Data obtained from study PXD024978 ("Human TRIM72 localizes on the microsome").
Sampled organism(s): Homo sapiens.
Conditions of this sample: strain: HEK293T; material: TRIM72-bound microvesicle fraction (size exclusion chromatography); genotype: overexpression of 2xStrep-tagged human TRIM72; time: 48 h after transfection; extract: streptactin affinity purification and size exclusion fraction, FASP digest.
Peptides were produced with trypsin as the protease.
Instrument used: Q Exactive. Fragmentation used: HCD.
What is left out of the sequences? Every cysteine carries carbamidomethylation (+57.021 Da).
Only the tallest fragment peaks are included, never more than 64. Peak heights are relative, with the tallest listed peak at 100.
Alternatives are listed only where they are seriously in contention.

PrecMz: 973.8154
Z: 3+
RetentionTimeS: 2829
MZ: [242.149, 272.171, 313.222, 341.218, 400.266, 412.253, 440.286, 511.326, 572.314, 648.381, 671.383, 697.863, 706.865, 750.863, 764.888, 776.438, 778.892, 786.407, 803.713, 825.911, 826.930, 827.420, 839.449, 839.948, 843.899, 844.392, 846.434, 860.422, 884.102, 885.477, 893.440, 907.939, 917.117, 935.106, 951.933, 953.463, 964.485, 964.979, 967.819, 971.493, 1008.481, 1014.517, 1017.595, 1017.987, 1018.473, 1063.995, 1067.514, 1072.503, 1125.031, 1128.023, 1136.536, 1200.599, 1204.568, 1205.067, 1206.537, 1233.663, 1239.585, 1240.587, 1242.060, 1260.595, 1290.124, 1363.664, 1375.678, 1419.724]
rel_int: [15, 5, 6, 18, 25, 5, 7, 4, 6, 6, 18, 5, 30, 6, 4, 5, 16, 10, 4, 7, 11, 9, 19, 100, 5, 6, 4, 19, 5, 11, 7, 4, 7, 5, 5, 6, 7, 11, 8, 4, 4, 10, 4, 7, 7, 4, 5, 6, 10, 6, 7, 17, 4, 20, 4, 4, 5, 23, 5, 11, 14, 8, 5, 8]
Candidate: AVAVVAHQQLSEGEHYWEVDVGDKPR (0.99)
Elemental formula: C129H195N37O41 | Monoisotopic mass: 2918.4311 Da | Explained intensity: 59% | Cleavages seen: 20 of 25 | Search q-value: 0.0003 | From protein: Tripartite motif-containing protein 72 (TRIM72, Q6ZMU5) | Position in protein: 331-356 | Organism: Homo sapiens | Precursor neutral mass: 2918.424 Da
Fragment annotation:
242.149 → b3
272.171 → y2
313.222 → a4
341.218 → b4
400.266 → y3
440.286 → b5
511.326 → b6
572.314 → y5
648.381 → b7
671.383 → y6
750.863 → y12++
776.438 → b8
778.892 → b15++
786.407 → y7
843.899 → y14++
860.422 → b16++
885.477 → y8
893.440 → y23+++
917.117 → y24+++
951.933 → y16++
953.463 → b17++
967.819 → precursor-H2O+++
1008.481 → y17++
1014.517 → y9
1017.595 → b10
1017.987 → b18++
1063.995 → y18-NH3++
1067.514 → b19++
1072.503 → y18++
1125.031 → b20++
1128.023 → y19-NH3++
1136.536 → y19++
1200.599 → y10
1205.067 → y20++
1233.663 → b12
1240.587 → y21++
1260.595 → b23++
1290.124 → y22++
1363.664 → y11
1419.724 → b14